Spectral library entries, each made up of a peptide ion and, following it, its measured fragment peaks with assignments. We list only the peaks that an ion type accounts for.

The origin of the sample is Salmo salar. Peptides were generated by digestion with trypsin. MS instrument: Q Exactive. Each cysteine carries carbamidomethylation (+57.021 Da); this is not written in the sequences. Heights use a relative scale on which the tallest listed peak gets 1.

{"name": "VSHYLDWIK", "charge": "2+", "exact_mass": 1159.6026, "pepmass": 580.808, "ms2": [[159.092, 0.69, "imm. W"], [306.157, 0.57, "b3-H2O"], [324.166, 0.55, "b3"], [388.161, 0.26, "internal-SHY"], [392.180, 0.39, "internal-YLD"], [415.198, 0.30, "internal-LDW"], [446.276, 0.46, "y3"], [487.757, 0.61, "y7^2+"], [529.240, 0.53, "internal-HYLD"], [561.307, 0.34, "y4"], [674.386, 0.58, "y5"], [715.332, 0.89, "b6"], [837.449, 1.00, "y6"], [901.418, 0.17, "b7"]]}
Assignment confidence: 0.99